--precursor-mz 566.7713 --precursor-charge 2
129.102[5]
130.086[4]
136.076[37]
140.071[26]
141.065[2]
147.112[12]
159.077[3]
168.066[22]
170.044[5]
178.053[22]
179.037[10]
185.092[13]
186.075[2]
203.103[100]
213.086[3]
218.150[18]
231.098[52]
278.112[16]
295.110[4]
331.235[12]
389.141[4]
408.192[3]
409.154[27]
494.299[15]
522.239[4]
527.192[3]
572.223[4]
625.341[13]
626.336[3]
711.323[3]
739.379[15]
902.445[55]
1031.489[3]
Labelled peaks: 147.11 [y1 +K], 218.15 [y2 +A], 331.24 [y3 +L], 494.30 [y4 +Y], 625.34 [y5 +M], 739.38 [y6 +N], 902.45 [y7 +Y], 1031.49 [y8 +E], 231.10 [b2 +TE], 129.10 [y1-H2O], 130.09 [y1-NH3], 213.09 [b2-H2O], 203.10 [a2], 278.11 [YN internal], 295.11 [MY internal], 409.15 [YNM internal], 522.24 [NMYL internal], 136.08 [immonium Y]
Putative peptide: TEYNMYLAK (0.99)
Mods: none; Molecular formula: C51H77N11O16S; Precursor mass error: +0.9 ppm; Matched intensity: 76%; Precursor neutral mass: 1131.528 Da; Stretches of unproven order: none

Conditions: The sample: organism: Medusavirus; material: purified virus particles; extract: whole virion proteins, tryptic digest; genome: AP018495. The protease used was trypsin. Run on Q Exactive Plus.